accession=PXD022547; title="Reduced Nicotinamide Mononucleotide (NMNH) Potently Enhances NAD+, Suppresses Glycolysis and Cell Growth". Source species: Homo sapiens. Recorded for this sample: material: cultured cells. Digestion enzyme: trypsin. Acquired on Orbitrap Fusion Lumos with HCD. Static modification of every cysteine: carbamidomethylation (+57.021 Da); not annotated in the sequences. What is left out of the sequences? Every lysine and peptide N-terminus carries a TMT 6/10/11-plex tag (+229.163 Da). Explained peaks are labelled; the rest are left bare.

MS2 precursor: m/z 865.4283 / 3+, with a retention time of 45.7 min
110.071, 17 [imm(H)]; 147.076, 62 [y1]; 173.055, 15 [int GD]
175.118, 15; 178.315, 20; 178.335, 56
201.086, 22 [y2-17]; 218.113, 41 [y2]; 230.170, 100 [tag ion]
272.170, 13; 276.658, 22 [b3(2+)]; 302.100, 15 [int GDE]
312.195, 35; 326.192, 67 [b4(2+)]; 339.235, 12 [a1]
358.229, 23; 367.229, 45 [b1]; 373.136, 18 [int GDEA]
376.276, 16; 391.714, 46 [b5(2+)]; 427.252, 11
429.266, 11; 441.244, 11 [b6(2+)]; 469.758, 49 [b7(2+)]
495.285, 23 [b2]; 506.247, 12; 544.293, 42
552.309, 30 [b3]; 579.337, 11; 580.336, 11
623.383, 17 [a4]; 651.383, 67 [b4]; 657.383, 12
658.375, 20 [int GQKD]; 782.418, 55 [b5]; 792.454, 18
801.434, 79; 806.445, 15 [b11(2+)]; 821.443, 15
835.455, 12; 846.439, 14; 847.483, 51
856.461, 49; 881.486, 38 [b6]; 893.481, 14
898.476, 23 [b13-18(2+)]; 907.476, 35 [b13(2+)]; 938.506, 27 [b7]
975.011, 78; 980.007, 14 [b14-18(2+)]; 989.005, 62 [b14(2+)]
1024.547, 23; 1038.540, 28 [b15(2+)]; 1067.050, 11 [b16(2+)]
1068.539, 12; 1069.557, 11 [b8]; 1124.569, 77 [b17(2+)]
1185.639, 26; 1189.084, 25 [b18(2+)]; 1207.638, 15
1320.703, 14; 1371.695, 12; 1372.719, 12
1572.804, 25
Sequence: HQGVMVGMGQKDSYVGDEAQ - 0.99
Modifications: only the fixed ones
Formula: C104[13C]8H178N28[15N]2O36S2
Calculated monoisotopic mass: 2593.2671 Da
Precursor mass error: -1.5 ppm
Observed mass: 2593.263 Da
Order not shown by the fragments: G9-K11, D12-S13